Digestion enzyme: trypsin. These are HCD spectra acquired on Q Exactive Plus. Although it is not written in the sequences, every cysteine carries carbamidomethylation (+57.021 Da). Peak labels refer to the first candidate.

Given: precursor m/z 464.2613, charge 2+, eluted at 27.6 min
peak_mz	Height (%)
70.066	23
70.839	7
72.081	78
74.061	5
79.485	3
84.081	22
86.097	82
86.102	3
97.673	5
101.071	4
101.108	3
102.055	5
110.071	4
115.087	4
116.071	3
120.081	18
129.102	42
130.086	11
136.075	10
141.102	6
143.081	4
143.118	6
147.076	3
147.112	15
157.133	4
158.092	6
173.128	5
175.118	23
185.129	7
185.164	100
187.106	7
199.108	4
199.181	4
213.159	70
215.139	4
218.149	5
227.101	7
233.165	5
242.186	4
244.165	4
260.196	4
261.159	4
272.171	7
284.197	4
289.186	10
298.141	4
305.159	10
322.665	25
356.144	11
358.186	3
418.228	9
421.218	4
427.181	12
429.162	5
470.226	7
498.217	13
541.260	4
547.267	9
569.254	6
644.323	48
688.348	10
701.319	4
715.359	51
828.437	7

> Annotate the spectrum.
y1+ 147.112
y2+ 218.149
y3+ 289.186
y4+ 418.228
y5+ 547.267
y6+ 644.323
y6++ 322.665
y7+ 715.359
y7++ 358.186
y8+ 828.437
b2+ 213.159
b3+ 284.197
y1-H2O+ 129.102
y1-NH3+ 130.086
a2+ 185.164
int AA-CO 115.087
int AA 143.081
int LA-CO 157.133
int LA 185.129
int PE-CO 199.108
int PE 227.101
int APE 298.141
int PEE 356.144
int APEE 427.181
int PEEAA 498.217
P immonium 70.066
V immonium 72.081
K-NH3 immonium 84.081
L/I immonium 86.097
K immonium 101.108
E immonium 102.055

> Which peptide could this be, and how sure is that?
- VLAPEEAAK, probability 0.99

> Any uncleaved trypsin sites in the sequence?
No site was missed.

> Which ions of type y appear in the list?
y1, y2, y3, y4, y5, y6, y7 and y8.

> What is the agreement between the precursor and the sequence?
Theory gives m/z 464.2609; the error is then +0.8 ppm.